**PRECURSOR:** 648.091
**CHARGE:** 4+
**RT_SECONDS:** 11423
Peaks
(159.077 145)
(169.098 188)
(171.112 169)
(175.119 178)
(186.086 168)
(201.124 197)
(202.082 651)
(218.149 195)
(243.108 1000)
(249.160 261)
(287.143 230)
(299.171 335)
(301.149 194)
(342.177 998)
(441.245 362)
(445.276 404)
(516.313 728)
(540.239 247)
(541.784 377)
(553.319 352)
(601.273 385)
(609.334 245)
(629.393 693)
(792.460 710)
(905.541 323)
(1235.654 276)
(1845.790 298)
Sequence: NQVVC[Carbamidomethyl]VVGGGNTAVEEALYLANIAK, 90%
PTMs: carbamidomethylation on C5
Theoretical neutral mass: 2588.3268 Da
From protein: Thioredoxin reductase (trxB1, Q9I0M2)
Protein positions: 146-170
Species: Pseudomonas aeruginosa
Observed mass: 2588.335 Da
What each peak is: 171.112 (internal-AV), 186.086 (internal-AN), 201.124 (y2-NH3), 218.149 (y2), 243.108 (b2), 299.171 (internal-LAN), 342.177 (b3), 441.245 (b4), 445.276 (y4), 516.313 (y5), 553.319 (y10++), 601.273 (b5), 629.393 (y6), 792.460 (y7), 905.541 (y8)

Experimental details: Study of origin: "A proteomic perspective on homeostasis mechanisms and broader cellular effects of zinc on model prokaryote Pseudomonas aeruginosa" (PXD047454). This sample is of Pseudomonas aeruginosa PAO1 origin. Sample details: material: cells; medium: M9 minimal medium; time: 16 h (mid-log phase). Proteolysis: trypsin. These spectra were measured on Q Exactive.